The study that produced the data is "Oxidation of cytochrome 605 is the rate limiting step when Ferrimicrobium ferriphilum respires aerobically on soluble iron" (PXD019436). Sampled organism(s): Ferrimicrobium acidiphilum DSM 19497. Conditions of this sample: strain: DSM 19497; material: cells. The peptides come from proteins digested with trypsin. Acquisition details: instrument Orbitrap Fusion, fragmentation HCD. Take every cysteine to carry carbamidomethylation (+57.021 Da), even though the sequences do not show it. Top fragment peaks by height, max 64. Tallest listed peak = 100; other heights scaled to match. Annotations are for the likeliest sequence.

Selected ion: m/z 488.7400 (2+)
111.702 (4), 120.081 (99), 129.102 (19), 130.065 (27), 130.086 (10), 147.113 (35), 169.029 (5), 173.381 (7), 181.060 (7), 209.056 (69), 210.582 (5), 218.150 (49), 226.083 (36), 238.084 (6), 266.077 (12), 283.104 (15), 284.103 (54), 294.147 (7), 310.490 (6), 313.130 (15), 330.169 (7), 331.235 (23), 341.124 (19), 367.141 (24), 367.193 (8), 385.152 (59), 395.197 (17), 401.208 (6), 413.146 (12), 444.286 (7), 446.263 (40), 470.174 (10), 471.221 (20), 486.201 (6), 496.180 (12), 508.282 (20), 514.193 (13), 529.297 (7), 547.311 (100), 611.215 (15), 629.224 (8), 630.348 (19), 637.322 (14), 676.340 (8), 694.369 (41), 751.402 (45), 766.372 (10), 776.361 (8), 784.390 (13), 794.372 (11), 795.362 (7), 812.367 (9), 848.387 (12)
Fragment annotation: imm(F) 120.081, y1-H2O 129.102, y1-NH3 130.086, y1 147.113, b2-NH3 209.056, y2 218.150, b2 226.083, b3-NH3 266.077, b3 283.104, internal TDI 330.169, y3 331.235, y7-H2O^2+ 367.193, b4-NH3 413.146, y4 446.263, b5-NH3 514.193, y5-H2O 529.297, y5 547.311, b6-NH3 629.224, y6 694.369, y7 751.402, b8-H2O 812.367
Proposed peptides:
  [Gln->pyro-Glu]-QNGFTDIAK 99%
PTMs: cyclisation to pyroglutamate on the N-terminus
Calculated mass: 975.4662 Da
Precursor mass error: -0.7 ppm
Share of listed intensity explained: 59%
Source protein: 3-hydroxybutyryl-CoA dehydrogenase (fadB23, A0A0D8FX34)
Location: 42-50
Protein's organism: Ferrimicrobium acidiphilum
Order not shown by the fragments: Q1-N2